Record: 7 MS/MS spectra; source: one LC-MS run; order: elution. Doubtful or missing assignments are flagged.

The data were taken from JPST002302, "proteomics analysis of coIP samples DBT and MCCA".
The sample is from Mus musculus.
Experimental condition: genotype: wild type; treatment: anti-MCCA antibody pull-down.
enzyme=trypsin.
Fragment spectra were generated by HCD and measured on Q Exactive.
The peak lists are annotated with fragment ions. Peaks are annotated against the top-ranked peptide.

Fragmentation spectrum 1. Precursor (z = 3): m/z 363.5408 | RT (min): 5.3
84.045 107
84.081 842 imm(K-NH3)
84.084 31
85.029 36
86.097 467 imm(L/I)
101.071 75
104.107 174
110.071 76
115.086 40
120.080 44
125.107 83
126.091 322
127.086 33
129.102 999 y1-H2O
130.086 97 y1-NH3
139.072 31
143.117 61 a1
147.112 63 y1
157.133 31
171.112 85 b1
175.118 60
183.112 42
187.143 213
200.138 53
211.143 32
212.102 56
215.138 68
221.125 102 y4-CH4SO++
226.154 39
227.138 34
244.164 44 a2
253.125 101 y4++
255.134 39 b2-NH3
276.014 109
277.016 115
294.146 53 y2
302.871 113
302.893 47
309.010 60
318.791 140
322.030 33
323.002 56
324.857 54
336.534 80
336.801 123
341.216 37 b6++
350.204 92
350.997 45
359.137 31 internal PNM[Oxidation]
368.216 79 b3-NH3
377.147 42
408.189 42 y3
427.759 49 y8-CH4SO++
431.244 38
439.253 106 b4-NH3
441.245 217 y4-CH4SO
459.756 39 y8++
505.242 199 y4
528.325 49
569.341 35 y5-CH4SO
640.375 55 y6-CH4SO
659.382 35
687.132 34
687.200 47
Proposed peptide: [Acetyl]-KTLAKPNM[Oxidation]K (strong)
Modifications: acetylation on the N-terminus and oxidation on M8 | Elemental formula: C47H85N13O14S | Measured neutral mass: 1087.601 Da | Residues whose order the peaks leave open: T2-K5

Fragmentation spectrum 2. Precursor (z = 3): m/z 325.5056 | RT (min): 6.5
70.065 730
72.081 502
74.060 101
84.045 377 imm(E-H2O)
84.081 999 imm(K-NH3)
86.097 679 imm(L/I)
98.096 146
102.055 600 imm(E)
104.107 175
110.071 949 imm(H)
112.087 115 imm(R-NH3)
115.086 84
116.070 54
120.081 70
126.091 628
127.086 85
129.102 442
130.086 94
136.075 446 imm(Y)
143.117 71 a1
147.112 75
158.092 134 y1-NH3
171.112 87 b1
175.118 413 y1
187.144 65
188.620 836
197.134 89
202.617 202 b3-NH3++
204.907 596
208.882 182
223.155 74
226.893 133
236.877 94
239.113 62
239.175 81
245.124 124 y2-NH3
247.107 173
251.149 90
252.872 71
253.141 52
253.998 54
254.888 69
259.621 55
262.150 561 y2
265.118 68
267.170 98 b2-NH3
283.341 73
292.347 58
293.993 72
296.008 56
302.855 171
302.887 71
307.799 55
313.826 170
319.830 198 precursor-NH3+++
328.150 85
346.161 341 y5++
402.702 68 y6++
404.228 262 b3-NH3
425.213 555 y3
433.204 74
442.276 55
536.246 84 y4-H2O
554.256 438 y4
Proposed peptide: [Acetyl]-KLHEYSR (moderate); K[Acetyl]LHEYSR (very weak)
Measured neutral mass: 973.495 Da

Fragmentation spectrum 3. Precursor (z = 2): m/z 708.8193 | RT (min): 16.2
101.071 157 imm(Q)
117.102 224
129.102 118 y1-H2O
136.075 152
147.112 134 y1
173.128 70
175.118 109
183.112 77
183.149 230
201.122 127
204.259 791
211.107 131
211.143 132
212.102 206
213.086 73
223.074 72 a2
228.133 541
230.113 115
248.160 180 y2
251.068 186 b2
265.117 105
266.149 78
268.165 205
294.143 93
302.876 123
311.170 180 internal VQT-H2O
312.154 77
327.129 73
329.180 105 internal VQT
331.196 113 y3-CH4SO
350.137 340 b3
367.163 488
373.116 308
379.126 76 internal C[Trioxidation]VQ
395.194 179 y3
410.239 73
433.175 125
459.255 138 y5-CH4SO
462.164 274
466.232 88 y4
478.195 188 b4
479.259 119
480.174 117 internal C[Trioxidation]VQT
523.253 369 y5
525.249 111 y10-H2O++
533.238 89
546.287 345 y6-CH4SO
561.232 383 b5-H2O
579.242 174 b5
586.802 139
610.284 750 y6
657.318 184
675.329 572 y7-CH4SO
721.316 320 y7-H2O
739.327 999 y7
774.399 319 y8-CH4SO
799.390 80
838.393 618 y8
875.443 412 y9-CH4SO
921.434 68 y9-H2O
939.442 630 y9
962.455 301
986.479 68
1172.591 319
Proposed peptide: VC[Trioxidation]VQTVESGAM[Oxidation]TK (strong)
Modifications: trioxidation on C2 and oxidation on M11 | Elemental formula: C55H97N15O24S2 | Measured neutral mass: 1415.624 Da | Residues whose order the peaks leave open: V1-C2

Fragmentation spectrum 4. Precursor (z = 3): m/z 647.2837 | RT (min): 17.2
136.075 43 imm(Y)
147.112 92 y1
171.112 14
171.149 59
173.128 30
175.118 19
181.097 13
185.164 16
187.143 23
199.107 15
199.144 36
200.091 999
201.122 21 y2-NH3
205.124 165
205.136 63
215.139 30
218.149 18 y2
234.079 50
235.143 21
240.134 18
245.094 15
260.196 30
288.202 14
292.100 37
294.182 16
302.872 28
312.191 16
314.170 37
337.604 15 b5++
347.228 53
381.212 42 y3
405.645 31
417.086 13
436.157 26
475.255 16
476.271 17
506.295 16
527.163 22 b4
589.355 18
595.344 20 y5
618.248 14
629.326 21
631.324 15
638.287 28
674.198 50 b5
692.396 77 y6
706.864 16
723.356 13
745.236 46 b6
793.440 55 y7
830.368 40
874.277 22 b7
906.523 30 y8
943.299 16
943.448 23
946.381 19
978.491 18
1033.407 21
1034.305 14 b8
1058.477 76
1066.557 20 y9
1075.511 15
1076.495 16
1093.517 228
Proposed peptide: HN[Deamidated]NC[Carbamidomethyl]M[Oxidation]AEC[Carbamidomethyl]LTPTIYAK (weak); HNN[Deamidated]C[Carbamidomethyl]M[Oxidation]AEC[Carbamidomethyl]LTPTIYAK (weak)
Measured neutral mass: 1938.829 Da

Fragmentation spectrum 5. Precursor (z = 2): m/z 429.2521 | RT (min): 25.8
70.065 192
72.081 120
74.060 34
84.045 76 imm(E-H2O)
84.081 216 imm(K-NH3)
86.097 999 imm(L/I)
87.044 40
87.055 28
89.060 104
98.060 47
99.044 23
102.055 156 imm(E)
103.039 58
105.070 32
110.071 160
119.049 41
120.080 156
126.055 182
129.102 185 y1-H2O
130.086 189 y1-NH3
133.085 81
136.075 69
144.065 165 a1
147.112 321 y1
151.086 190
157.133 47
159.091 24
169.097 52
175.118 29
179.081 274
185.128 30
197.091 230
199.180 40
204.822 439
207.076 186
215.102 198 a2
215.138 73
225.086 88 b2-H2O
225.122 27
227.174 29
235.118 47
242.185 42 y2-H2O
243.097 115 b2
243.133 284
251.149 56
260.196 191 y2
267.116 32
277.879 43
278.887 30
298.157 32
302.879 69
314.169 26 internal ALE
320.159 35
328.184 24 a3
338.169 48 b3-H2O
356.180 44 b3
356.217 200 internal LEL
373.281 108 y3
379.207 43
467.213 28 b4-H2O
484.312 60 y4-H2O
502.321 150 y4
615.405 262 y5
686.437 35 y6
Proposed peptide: [Acetyl]-EALELLK (moderate); [Acetyl]-EALELIK (very weak)
Measured neutral mass: 856.490 Da

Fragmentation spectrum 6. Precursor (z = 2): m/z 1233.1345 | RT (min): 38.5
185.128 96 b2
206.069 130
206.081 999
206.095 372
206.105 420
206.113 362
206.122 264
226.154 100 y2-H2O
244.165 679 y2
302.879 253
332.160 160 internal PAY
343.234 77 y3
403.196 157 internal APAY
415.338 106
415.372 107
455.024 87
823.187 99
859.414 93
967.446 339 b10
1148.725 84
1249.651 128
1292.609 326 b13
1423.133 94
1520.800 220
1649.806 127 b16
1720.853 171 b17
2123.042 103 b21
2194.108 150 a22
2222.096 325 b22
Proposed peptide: IAAFADAAVDPIDFPLAPAYAVPK plus a sodium ion in place of a proton (+21.982 Da), site not determined (weak)
Measured neutral mass: 2464.254 Da

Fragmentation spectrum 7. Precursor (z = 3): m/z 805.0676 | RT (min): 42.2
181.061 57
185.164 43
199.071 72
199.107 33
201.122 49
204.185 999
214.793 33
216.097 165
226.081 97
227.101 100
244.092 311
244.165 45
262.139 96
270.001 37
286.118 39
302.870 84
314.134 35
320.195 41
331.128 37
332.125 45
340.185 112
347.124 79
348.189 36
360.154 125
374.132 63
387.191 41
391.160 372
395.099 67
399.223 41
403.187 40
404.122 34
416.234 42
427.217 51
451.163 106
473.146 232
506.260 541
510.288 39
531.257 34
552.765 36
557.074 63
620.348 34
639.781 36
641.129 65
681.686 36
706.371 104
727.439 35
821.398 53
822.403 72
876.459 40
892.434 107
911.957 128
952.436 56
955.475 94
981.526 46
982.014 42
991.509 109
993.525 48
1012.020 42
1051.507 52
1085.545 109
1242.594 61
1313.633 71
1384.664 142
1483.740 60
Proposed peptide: unidentified
Measured neutral mass: 2412.181 Da